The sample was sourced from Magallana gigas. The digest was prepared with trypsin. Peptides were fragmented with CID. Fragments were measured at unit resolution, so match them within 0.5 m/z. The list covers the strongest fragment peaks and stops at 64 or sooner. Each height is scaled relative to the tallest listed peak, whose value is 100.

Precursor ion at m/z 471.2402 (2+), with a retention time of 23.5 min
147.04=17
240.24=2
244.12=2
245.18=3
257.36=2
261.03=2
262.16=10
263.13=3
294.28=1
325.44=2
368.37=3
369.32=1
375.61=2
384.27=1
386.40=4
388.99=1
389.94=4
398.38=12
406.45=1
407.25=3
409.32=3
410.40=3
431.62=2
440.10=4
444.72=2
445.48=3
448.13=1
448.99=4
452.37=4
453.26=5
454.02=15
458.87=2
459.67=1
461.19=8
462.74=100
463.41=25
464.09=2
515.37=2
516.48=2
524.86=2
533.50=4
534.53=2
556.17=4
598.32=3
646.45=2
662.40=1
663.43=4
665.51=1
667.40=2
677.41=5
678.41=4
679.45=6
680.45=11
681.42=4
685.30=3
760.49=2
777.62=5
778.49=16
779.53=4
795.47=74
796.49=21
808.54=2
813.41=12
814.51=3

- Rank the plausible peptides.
  KKEFFDQ
Confidence: 99%

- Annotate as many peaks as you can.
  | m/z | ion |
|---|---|
| 147.04 | y1 |
| 240.24 | b2-NH3 |
| 244.12 | y2-H2O |
| 245.18 | y2-NH3 |
| 257.36 | b2 |
| 262.16 | y2 |
| 368.37 | b3-H2O |
| 386.40 | b3 |
| 398.38 | b6²⁺ or y6-H2O²⁺ |
| 409.32 | y3 |
| 515.37 | b4-H2O |
| 533.50 | b4 |
| 534.53 | b4 13C |
| 556.17 | y4 |
| 663.43 | b5-NH3 |
| 667.40 | y5-H2O |
| 680.45 | b5 |
| 681.42 | b5 13C |
| 685.30 | y5 |
| 778.49 | b6-NH3 |
| 779.53 | b6-NH3 13C |
| 795.47 | b6 |
| 796.49 | b6 13C |
| 813.41 | y6 |
| 814.51 | y6 13C |

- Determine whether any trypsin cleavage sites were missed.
  2 missed, following K1 and K2.

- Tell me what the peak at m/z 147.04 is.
  m/z 147.04 is due to y1, that is, the last residue (Q), charge 1+.

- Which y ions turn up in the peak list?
  y1, y2, y3, y4, y5 and y6.

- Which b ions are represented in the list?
  b2, b3, b4, b5 and b6.